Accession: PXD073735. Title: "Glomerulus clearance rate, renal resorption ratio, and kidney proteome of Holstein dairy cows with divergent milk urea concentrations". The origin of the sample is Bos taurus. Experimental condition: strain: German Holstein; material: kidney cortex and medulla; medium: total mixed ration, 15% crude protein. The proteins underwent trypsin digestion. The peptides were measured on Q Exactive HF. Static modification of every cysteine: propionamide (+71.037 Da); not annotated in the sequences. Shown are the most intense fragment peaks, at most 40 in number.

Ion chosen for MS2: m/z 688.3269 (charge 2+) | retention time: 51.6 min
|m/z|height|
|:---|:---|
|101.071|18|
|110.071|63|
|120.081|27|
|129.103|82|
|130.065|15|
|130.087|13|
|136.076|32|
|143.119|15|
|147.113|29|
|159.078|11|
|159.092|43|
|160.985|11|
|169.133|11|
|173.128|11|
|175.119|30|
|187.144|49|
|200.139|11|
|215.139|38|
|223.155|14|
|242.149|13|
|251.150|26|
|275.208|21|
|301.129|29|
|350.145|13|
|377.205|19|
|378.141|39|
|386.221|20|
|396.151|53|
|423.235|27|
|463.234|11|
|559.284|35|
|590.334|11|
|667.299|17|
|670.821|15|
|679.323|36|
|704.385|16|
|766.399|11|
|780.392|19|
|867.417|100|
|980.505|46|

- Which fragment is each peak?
  175.12 y1; 423.24 y3; 667.30 y5; 780.39 y6; 867.42 y7; 980.51 y8; 559.28 y9++; 396.15 b3; 378.14 b3-H2O; 679.32 parent-H2O++; 223.16 int(HL-CO); 251.15 int(HL); 110.07 immonium H; 120.08 immonium F

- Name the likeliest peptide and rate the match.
  EEHLSIEDFTR, probability 99%